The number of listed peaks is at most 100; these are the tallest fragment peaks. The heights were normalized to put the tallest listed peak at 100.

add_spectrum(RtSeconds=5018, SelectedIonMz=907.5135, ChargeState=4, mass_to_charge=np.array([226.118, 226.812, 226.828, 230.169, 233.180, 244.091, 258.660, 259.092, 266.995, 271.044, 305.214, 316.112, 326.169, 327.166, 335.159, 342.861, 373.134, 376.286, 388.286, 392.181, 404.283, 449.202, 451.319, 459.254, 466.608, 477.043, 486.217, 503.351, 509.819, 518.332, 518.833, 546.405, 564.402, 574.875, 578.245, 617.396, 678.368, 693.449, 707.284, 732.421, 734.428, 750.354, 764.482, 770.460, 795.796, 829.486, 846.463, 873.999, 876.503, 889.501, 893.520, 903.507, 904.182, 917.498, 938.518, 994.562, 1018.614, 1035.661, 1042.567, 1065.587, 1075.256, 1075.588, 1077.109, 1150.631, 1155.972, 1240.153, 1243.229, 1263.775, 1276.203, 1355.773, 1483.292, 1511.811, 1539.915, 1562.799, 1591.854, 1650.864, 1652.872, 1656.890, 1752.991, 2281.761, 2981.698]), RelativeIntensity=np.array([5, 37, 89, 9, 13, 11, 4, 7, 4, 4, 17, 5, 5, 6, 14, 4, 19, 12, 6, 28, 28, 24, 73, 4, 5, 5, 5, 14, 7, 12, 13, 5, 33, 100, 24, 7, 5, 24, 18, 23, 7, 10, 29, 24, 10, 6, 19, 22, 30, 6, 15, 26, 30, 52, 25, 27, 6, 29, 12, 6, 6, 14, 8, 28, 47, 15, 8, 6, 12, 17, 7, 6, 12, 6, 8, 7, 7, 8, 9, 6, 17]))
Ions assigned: 451.319 [y1]; 1035.661 [y6]; 518.332 [y6(2+)]; 574.875 [y7(2+)]; 1263.775 [y8]; 1539.915 [y10]; 770.460 [y10(2+)]; 876.503 [y12(2+)]; 1243.229 [y16(2+)]; 1355.773 [y18(2+)]; 904.182 [y18(3+)]; 1075.256 [y23(3+)]; 404.283 [b1]; 503.351 [b2]; 617.396 [b3]; 732.421 [b4]; 846.463 [b5]; 917.498 [b6]; 873.999 [b11(2+)]; 938.518 [b12(2+)]; 1240.153 [b17(2+)]; 509.819 [y6-17(2+)]; 376.286 [a1]; 889.501 [a6]; 226.118 [internal-PQ]; 326.169 [internal-DIP]; 327.166 [internal-PQT]; 392.181 [internal-DYL]; 305.214 [whole tag]; 518.833 [y6(2+) isotope]; 1075.588 [y23(3+) isotope]
Best match: (tmtpro)-VVNDNAPQTAK(tmtpro)EPDYLDIPAFLRK(tmtpro)
Probability correct: 0.98
Modifications: a TMTpro tag on the N-terminus, a TMTpro tag on K11 and a TMTpro tag on K24
Chemical formula: C146[13C]21H267N35[15N]6O47
Intensity explained: 48%
Bond coverage: 14 of 23
Precursor neutral mass: 3626.025 Da

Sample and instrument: Enzymatic digestion was performed using trypsin. Spectra were acquired on Orbitrap Fusion Lumos.